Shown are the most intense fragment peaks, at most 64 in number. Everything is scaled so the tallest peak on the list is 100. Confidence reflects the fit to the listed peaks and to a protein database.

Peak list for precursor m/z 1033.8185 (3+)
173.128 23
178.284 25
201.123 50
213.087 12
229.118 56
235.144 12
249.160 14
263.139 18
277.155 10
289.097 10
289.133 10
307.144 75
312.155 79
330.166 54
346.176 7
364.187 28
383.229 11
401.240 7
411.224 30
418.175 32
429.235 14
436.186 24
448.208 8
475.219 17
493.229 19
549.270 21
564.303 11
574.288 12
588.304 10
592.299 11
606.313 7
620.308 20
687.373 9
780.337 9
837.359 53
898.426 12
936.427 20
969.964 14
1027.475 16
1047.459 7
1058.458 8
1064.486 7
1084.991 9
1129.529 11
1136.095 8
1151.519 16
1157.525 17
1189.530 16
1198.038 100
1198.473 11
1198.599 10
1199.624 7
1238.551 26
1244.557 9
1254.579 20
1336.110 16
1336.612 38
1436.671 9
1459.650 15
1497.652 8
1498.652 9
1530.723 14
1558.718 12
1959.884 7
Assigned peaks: a2 (201.123), b2 (229.118), internal VY-CO (235.144), internal YI-CO (249.160), internal VY (263.139), internal YI (277.155), internal GC(+57.02)A (289.097), y2-H2O (289.133), y2 (307.144), b3-H2O (312.155), b3 (330.166), internal TVY-H2O (346.176), internal TVY (364.187), a4 (401.240), b4-H2O (411.224), y3-H2O (418.175), b4 (429.235), y3 (436.186), internal ETVY (493.229), y4 (549.270), a5 (564.303), b5-H2O (574.288), b5 (592.299), y5 (620.308), b6-H2O (687.373), y6 (780.337), y7 (837.359), y8 (936.427), y17 2+ (969.964), y18 2+ (1027.475), y9-NH3 (1047.459), y9 (1064.486), y19 2+ (1084.991), y10 (1151.519), y21-NH3 2+ (1189.530), y21 2+ (1198.038), y11 (1238.551), y22 2+ (1254.579), y23 2+ (1336.110), y23 2+ isotope (1336.612), y13 (1497.652), y13 isotope (1498.652)
Peptide matches:
1) VETVYIPEDDRATLC(+57.02)VSSQVGC(+57.02)ALEC(+57.02)K: very strong, 99%
Mods: carbamidomethylation on C15, carbamidomethylation on C22 and carbamidomethylation on C26
Chemical formula: C129H211N35O47S3
Theoretical neutral mass: 3098.4359 Da
Bonds covered: 19 of 26
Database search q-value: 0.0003
Residues whose order the peaks leave open: V1-E2, P7-E8, R11-L14, C15-V16, C26-K27

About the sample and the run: The sample was sourced from Escherichia coli. The sample: run type: fraction series; strain: K12; material: affinity pull-down eluate from cell lysate; genotype: SPA-tagged yacL; treatment: anti-FLAG pull-down, bait YacL; extract: sulfo-SDA crosslinked tryptic peptides, peptide size exclusion fraction; fraction: SEC fraction 07. Peptides were produced with trypsin as the protease. Spectra were acquired on Orbitrap Fusion Lumos.